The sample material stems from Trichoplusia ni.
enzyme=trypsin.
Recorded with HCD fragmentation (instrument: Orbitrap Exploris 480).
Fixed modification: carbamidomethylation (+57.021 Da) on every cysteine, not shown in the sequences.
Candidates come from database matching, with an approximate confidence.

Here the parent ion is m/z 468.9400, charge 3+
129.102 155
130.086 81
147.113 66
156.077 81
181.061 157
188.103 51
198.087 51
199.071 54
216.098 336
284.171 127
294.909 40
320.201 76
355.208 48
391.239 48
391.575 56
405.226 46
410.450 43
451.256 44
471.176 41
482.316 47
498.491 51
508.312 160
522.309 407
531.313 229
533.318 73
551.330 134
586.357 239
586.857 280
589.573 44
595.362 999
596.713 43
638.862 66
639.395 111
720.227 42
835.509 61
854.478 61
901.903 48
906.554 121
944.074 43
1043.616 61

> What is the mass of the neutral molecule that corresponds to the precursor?
Take the m/z, subtract 1.00728, multiply what remains by 3, and you get 1403.798 Da.

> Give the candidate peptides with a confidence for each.
SQPERKKPVAHK, firm, 99%

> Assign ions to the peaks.
129.102 [y1-H2O] | 130.086 [y1-NH3] | 147.113 [y1] | 188.103 [a2] | 198.087 [b2-H2O] | 199.071 [b2-NH3] | 216.098 [b2] | 284.171 [y2] | 355.208 [y3] | 405.226 [internal-PVAH] | 482.316 [y8^2] | 551.330 [y5] | 586.357 [y10-H2O^2] | 586.857 [y10-H2O^2 isotope] | 595.362 [y10^2] | 639.395 [internal-PERKK] | 854.478 [b7]

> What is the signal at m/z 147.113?
mz=147.113; ion=y1; description=the last residue (K), charge 1+

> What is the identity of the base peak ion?
m/z: 595.362 | Ion: y10^2 | Description: the last 10 residues (PERKKPVAHK), charge 2+

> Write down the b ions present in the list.
b2 and b7.

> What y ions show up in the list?
y1, y2, y3, y5, y8 and y10.